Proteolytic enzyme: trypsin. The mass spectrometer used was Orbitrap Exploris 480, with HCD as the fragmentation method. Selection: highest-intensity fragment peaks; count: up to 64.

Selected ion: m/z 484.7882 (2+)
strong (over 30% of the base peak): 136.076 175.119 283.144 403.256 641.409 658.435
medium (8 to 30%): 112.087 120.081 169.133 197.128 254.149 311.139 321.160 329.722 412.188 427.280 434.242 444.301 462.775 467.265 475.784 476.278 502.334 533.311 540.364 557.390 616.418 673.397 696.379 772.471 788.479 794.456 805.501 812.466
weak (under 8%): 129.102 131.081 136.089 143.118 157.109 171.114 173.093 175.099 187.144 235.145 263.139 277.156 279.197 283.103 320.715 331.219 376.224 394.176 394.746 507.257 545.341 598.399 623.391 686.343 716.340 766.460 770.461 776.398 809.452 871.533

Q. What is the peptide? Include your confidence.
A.
1. YFTLIRR (confidence 99%)

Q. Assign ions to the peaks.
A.
* 112.087 = Imm-R-NH3
* 120.081 = Imm-F
* 136.076 = Imm-Y
* 157.109 = y1-H2O
* 175.119 = y1
* 279.197 = y4²⁺
* 283.144 = a2
* 311.139 = b2
* 320.715 = y5-H2O²⁺
* 329.722 = y5²⁺
* 331.219 = y2
* 394.176 = b3-H2O
* 394.746 = y6-NH3²⁺
* 403.256 = y6²⁺
* 412.188 = b3
* 427.280 = y3-NH3
* 444.301 = y3
* 475.784 = p-H2O²⁺
* 476.278 = p-NH3²⁺
* 507.257 = b4-H2O
* 540.364 = y4-NH3
* 557.390 = y4
* 641.409 = y5-NH3
* 658.435 = y5
* 766.460 = a6
* 788.479 = y6-NH3
* 794.456 = b6
* 805.501 = y6

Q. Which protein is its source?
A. Small ribosomal subunit biogenesis GTPase RsgA (rsgA, B2UNU0), residues 136 to 142.

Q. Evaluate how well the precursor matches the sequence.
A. The theoretical m/z is 484.7874, which gives an error of +1.6 ppm.

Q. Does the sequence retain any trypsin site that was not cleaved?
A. Missed cleavages: 1; C-terminal to R6.

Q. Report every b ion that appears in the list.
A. b2, b3 and b6.